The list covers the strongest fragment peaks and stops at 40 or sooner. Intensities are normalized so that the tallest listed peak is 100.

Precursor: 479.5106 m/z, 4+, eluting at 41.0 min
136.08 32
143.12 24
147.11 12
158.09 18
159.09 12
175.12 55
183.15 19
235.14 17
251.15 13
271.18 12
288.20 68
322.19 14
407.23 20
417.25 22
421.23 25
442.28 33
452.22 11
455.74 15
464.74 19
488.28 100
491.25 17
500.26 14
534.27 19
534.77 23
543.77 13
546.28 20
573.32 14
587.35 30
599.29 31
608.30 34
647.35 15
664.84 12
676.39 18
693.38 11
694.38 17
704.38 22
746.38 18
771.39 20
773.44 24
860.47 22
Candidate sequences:
* HREPALHSASELVAELR - 0.99
Formula: C82H135N27O26 | Calculated mass: 1914.0072 Da | Matched intensity: 62% | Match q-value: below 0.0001 | Residues whose order the peaks leave open: H1-L6
Assignments: 158.09 -> y1-NH3; 175.12 -> y1; 251.15 -> int LH; 271.18 -> y2-NH3; 288.20 -> y2; 322.19 -> int ALH; 417.25 -> y3; 421.23 -> b7^2; 455.74 -> b8-H2O^2; 464.74 -> b8^2; 488.28 -> y4; 491.25 -> b9-H2O^2; 500.26 -> b9^2; 534.77 -> b10-H2O^2; 543.77 -> b10^2; 587.35 -> y5; 599.29 -> b11-H2O^2; 608.30 -> b11^2; 664.84 -> b12^2; 676.39 -> a6; 704.38 -> b6

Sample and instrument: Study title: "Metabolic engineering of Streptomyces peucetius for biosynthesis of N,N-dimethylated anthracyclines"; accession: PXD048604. Material from Streptomyces peucetius subsp. caesius was analysed. enzyme=trypsin. Which instrument and fragmentation? Q Exactive HF and HCD.